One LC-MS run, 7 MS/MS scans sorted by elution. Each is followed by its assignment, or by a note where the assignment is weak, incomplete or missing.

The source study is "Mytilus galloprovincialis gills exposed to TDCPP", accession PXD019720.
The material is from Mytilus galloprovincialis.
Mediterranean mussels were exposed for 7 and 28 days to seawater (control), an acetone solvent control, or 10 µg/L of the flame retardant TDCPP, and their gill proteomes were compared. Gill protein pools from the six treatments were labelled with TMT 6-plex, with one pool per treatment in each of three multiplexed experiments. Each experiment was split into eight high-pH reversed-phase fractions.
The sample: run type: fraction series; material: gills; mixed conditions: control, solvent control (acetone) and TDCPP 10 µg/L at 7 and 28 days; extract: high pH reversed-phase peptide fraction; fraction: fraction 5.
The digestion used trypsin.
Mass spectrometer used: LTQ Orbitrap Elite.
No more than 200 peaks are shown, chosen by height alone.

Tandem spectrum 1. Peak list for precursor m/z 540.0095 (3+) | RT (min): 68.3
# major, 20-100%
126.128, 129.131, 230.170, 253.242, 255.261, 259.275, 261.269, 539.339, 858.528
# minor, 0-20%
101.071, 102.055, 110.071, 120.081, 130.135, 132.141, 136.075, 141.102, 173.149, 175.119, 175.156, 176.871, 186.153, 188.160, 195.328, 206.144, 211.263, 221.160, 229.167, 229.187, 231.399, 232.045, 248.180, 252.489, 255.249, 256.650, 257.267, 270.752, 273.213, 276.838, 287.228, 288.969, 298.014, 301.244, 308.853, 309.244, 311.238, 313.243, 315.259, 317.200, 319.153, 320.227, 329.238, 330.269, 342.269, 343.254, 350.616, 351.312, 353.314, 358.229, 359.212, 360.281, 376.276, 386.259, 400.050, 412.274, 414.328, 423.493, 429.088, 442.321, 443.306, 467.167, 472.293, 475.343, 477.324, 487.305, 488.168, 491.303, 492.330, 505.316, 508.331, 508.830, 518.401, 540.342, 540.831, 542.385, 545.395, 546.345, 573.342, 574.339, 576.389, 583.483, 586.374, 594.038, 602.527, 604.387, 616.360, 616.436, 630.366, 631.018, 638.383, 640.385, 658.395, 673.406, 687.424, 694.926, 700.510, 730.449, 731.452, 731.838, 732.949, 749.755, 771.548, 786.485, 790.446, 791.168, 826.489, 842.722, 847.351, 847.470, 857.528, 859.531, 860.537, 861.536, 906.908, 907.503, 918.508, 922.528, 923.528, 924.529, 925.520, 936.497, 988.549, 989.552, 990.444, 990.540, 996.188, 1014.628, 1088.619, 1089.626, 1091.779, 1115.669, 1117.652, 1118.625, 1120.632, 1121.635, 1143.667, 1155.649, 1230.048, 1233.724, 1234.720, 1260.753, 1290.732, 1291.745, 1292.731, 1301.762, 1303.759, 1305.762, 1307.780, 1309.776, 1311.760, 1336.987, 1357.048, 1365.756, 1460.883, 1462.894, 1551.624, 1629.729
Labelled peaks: none made
Match: no reliable match

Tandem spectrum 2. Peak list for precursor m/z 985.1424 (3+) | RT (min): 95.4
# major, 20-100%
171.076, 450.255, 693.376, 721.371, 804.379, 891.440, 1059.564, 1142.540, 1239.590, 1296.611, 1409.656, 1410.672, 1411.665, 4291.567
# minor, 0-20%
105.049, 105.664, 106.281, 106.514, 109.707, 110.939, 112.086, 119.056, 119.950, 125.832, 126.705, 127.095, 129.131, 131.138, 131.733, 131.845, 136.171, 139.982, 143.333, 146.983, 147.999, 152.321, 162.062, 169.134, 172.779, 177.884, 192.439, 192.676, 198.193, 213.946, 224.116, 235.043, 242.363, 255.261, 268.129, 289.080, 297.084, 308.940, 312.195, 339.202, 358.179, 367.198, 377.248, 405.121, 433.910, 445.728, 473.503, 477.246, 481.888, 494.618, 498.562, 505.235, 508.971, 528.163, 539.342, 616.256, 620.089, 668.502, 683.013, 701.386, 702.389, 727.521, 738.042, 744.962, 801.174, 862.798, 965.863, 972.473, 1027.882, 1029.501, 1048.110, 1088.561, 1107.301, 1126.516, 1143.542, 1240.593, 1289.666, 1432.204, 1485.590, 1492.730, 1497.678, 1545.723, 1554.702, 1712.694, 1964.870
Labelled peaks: immonium R-NH3 = 112.086; reporter = 129.131; reporter = 131.138; int(P[Oxidation]GP) = 268.129; int(P[Oxidation]GPV) = 367.198; b2 = 450.255; y5 = 505.235; a5 = 693.376; b5 = 721.371; y8 = 804.379; b7 = 891.440; y10 = 972.473; y11 = 1029.501; y12 = 1142.540; y12 13C = 1143.542; y13 = 1239.590; y13 13C = 1240.593; y14 = 1296.611; y15 = 1409.656; y15 13C = 1410.672; y15 13C2 = 1411.665
Match: [TMT6plex]-GYP[Oxidation]GTP[Oxidation]GPVGQQGSP[Oxidation]GPP[Oxidation]GPAGEIGSEGR
Certainty: tentative

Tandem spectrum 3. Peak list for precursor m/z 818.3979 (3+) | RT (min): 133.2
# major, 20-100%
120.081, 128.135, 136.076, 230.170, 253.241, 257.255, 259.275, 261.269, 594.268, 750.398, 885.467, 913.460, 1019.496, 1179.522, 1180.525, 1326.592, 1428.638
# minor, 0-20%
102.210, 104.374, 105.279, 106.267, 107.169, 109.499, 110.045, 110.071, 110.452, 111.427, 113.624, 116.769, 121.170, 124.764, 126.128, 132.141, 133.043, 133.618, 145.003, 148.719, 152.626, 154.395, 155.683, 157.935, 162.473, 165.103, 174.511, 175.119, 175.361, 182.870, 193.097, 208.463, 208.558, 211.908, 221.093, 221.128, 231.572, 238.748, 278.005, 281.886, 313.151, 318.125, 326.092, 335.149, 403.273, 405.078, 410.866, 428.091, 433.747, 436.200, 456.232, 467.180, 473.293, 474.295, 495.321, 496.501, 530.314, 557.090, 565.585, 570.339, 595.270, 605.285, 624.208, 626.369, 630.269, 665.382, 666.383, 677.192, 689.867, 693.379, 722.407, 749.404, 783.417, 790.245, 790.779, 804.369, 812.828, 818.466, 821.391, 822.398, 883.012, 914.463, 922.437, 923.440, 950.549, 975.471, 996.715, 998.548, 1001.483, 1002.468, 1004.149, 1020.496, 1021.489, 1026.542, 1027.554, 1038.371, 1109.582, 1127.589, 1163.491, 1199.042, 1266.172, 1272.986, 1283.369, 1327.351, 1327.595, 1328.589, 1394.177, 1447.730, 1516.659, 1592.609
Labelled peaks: immonium F = 120.081; reporter = 126.128; reporter = 128.135; immonium C(cam) = 133.043; immonium Y = 136.076; y1 = 175.119; int(GY-CO) = 193.097; int(GY) = 221.093; tag ion = 230.170; int(PTN) = 313.151; y2-NH3 = 318.125; y2 = 335.149; y3 = 436.200; b2 = 473.293; b2 13C = 474.295; b3 = 530.314; y5 = 594.268; y5 13C = 595.270; a4 = 665.382; a4 13C = 666.383; b4 = 693.379; a5 = 722.407; b5 = 750.398; y7-NH3 = 804.369; y7 = 821.391; y7 13C = 822.398; a6 = 885.467; b6 = 913.460; b6 13C = 914.463; y8 = 922.437; y8 13C = 923.440; a7 = 998.548; y9-H2O = 1001.483; y9-NH3 = 1002.468; y9 = 1019.496; y9 13C = 1020.496; b7 = 1026.542; b7 13C = 1027.554; b8-H2O = 1109.582; b8 = 1127.589; y10 = 1179.522; y10 13C = 1180.525; y11 = 1326.592; y11 13C = 1327.595; y11 13C2 = 1328.589
Match: K[TMT6plex]DGYGYLTFC[Carbamidomethyl]PTNLGTTC[Carbamidomethyl]R
Certainty: confident
Formula: C104[13C]4H166N27[15N]O33S2; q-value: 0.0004; Residues whose order the peaks leave open: K1-D2, N13-L14, G15-T16

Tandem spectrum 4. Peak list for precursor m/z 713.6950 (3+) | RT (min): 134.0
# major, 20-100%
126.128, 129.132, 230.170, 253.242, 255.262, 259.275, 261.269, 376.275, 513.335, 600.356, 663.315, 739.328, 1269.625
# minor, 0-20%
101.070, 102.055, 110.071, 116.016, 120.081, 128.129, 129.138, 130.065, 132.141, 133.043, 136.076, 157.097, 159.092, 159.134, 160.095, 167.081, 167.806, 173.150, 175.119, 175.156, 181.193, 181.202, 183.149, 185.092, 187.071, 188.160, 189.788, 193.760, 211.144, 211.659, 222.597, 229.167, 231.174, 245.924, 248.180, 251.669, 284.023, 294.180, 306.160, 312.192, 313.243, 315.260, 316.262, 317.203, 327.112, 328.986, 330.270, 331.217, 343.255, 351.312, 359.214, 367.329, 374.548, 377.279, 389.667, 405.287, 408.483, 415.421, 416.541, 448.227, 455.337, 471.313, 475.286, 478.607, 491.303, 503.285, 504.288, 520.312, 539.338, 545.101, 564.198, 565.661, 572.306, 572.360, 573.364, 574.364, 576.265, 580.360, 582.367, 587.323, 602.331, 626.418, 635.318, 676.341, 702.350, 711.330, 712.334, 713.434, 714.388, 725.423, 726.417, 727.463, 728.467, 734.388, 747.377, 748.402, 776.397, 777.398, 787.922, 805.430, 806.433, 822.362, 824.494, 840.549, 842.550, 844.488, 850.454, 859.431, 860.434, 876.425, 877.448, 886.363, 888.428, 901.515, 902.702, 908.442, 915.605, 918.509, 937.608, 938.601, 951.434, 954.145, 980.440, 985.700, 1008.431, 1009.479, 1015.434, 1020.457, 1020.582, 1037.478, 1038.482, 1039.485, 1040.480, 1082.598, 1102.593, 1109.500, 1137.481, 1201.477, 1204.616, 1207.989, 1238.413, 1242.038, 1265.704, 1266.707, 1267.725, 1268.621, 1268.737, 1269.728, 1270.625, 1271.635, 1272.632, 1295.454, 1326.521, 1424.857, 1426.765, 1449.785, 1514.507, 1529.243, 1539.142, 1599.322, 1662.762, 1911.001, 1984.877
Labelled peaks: immonium E = 102.055; immonium H = 110.071; reporter = 126.128; reporter = 128.129; reporter = 129.132; reporter = 129.138; immonium C(cam) = 133.043; immonium Y = 136.076; immonium W = 159.092; immonium W 13C = 160.095; tag ion = 230.170; tag ion 13C = 231.174; a1 = 331.217; b1 = 359.214; y1 = 376.275; y1 13C = 377.279; y2 = 513.335; b3 = 576.265; y3 = 626.418; a4 = 711.330; a4 13C = 712.334; y4 = 727.463; y4 13C = 728.467; b4 = 739.328; b5-CH4SO = 822.362; y5 = 840.549; b5 = 886.363; y6 = 937.608; b7-CH4SO = 1137.481; b7 = 1201.477
Match: [TMT6plex]-EGC[Carbamidomethyl]YM[Oxidation]WEPLTLHK[TMT6plex] picked at isotope +1
Certainty: fairly confident
Formula: C91[13C]8H150N20[15N]2O26S2; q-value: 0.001; Residues whose order the peaks leave open: G2-C3, W6-E7

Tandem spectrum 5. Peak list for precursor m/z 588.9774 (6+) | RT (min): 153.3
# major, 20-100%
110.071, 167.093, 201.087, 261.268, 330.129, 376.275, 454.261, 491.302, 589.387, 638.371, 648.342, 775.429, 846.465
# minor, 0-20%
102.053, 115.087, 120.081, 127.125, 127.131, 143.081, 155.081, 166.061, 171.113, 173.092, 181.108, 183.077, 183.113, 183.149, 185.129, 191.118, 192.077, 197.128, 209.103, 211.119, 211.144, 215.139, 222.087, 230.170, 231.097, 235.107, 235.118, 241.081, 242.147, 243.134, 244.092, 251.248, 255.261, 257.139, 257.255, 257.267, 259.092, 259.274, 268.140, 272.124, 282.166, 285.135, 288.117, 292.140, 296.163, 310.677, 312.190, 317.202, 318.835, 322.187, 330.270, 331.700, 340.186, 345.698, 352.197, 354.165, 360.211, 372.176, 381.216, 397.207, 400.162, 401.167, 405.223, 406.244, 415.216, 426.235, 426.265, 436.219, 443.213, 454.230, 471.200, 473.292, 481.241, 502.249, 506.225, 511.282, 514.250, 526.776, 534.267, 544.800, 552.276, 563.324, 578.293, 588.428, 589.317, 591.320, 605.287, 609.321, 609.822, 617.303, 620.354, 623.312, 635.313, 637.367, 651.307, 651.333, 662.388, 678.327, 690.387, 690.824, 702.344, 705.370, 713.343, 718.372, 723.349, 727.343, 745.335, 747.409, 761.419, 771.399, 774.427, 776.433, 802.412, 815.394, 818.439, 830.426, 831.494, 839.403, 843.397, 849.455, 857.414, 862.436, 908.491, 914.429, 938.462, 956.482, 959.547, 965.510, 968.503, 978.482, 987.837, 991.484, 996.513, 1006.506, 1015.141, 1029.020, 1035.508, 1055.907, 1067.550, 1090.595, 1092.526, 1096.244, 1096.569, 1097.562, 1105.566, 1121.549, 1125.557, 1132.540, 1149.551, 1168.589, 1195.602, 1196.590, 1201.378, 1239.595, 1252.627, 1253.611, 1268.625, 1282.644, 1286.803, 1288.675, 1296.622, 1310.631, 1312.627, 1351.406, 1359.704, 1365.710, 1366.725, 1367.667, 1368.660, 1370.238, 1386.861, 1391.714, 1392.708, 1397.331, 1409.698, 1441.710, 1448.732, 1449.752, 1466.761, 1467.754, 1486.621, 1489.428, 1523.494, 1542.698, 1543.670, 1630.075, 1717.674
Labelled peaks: none made
Match: none found

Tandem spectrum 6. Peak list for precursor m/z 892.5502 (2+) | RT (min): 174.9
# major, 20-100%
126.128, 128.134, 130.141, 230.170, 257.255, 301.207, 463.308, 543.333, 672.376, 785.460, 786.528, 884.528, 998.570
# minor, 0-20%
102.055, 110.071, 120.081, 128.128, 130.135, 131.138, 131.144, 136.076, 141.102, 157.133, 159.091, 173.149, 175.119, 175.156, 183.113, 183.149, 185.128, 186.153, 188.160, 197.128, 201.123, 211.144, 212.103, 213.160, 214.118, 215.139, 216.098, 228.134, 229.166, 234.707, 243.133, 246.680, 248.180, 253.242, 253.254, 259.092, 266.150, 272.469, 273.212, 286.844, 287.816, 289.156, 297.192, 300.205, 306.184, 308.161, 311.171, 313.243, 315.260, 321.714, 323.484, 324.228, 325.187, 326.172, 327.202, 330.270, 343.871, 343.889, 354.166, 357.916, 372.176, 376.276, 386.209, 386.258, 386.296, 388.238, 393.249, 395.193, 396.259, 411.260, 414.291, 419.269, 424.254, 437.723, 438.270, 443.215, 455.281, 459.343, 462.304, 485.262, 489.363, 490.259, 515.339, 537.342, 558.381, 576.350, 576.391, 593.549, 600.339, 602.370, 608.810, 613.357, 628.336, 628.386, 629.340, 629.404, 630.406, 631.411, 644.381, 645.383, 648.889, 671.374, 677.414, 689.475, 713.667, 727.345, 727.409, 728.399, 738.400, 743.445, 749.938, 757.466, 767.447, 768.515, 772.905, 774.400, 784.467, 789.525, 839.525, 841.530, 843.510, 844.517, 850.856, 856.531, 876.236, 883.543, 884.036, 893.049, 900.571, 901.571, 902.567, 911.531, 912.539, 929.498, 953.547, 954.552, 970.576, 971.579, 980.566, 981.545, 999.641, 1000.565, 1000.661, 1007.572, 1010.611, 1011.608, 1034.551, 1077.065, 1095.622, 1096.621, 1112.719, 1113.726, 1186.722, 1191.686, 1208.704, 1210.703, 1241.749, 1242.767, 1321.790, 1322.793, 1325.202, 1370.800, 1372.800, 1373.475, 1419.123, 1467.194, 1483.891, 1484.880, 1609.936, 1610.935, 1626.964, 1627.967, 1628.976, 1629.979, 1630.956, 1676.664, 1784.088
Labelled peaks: none made
Match: not identified

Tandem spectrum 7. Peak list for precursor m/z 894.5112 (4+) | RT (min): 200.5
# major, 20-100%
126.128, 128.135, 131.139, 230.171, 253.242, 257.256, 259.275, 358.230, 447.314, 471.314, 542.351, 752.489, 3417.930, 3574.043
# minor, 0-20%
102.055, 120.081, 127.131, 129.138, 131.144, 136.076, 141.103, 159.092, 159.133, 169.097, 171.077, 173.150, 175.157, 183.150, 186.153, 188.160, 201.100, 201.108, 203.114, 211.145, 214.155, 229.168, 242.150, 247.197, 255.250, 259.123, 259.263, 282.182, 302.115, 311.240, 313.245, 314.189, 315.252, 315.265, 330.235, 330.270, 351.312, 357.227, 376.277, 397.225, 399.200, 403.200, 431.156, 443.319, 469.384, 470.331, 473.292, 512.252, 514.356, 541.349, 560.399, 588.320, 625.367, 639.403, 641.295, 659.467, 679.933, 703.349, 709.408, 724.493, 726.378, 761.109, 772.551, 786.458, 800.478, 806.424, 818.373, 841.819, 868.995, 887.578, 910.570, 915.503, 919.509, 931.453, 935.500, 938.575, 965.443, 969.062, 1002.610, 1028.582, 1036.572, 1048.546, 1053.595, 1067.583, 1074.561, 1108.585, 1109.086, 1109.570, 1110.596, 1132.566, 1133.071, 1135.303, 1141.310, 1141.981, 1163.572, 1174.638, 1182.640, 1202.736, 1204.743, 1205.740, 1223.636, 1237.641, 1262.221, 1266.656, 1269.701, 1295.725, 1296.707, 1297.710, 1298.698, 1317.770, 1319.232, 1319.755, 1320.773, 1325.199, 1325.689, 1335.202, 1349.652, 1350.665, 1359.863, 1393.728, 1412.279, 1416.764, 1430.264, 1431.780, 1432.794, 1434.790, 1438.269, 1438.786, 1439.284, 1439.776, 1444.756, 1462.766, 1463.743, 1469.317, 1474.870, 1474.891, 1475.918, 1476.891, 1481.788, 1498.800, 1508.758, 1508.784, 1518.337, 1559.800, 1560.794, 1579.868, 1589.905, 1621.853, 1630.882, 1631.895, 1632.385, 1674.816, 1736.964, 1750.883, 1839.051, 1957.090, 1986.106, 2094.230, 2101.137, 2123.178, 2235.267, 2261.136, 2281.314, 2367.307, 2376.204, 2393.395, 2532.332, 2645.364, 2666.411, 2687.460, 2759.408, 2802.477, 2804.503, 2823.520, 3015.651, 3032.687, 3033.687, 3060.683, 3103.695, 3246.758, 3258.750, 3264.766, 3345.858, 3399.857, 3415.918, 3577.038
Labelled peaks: immonium E = 102.055; immonium F = 120.081; reporter = 126.128; reporter = 127.131; reporter = 128.135; reporter = 129.138; reporter = 131.139; reporter = 131.144; immonium W = 159.092; tag ion = 230.171; int(LAP) = 282.182; y4(2+) = 330.235; b1 = 358.230; y1 = 376.277; int(PIW) = 397.225; int(WDE) = 431.156; a2 = 443.319; y2 = 447.314; b2 = 471.314; int(PIWD) = 512.252; a3 = 514.356; b3 = 542.351; y3 = 560.399; int(N[Deamidated]DK[TMT6plex]) = 588.320; b4 = 639.403; int(PIWDE) = 641.295; y4 = 659.467; int(N[Deamidated]DK[TMT6plex]D) = 703.349; a5 = 724.493; b5 = 752.489; y5 = 772.551; y10-H2O(2+) = 786.458; y11(2+) = 868.995; y6 = 887.578; a6 = 910.570; b6 = 938.575; y7 = 1002.610; b7-NH3 = 1036.572; b7 = 1053.595; b15(2+) = 1108.585; b15(2+) 13C = 1109.086; b8 = 1182.640; b9 = 1295.725; y17(2+) = 1319.232; y8 = 1359.863; b18-NH3(2+) = 1393.728; y18(2+) = 1412.279; y9 = 1474.891; b11 = 1481.788; y10 = 1589.905; b12 = 1839.051; b13 = 1986.106; y12 = 2094.230; b14 = 2101.137; y15 = 2393.395; b20 = 3015.651; y20 = 3033.687
Match: [TMT6plex]-QLAPIWDELGEK[TMT6plex]FN[Deamidated]DK[TMT6plex]DDIVIAK[TMT6plex]
Certainty: confident
Formula: C153[13C]16H268N32[15N]4O47; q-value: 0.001; Residues whose order the peaks leave open: G10-E11